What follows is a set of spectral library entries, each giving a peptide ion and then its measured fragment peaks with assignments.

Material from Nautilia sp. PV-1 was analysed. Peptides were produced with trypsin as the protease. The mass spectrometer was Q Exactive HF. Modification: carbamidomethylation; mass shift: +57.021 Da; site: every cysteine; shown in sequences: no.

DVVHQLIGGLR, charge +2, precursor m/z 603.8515
110.071 100 H immonium
114.250 16
120.081 27
129.102 65
136.076 20
147.112 22
175.119 94 y1
187.108 29 a2
215.102 27 b2
216.069 29
216.084 100
216.096 33
216.105 35
216.115 19
266.124 24 int(HQ)
303.169 33
303.328 26
331.164 30
402.244 29 y4
407.247 17
447.269 31 y8^2
515.331 21 y5
598.270 19
628.412 33 y6
756.471 96 y7
893.528 65 y8
Match confidence: 99%

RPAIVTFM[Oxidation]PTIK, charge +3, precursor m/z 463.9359
120.081 53 F immonium
129.102 30 y1-H2O
130.086 11 y1-NH3
136.075 30
141.102 8
143.118 9
147.113 19 y1
169.133 11
175.119 21
181.097 6
187.107 7
215.138 5 int(TI)
216.163 25
216.178 17
216.189 16
221.128 11
260.196 9 y2
272.175 7
294.180 8
303.326 10
325.197 45 b3
343.015 7
359.028 21
360.028 26
361.025 94
370.233 20
396.159 6 int(TFM[Oxidation])
410.287 50 a4
428.853 6
431.086 42
438.282 100 b4
442.265 7
445.812 8
458.296 58 y4
509.354 26 a5
513.300 8
537.348 36 b5
541.333 7 y5-CH4SO
605.332 9 y5
620.385 19 b6-H2O
638.397 10 b6
740.425 7
752.394 9 y6
767.453 6 b7-H2O
785.464 6 b7
789.447 31 y7-CH4SO
853.445 24 y7
Match confidence: 99%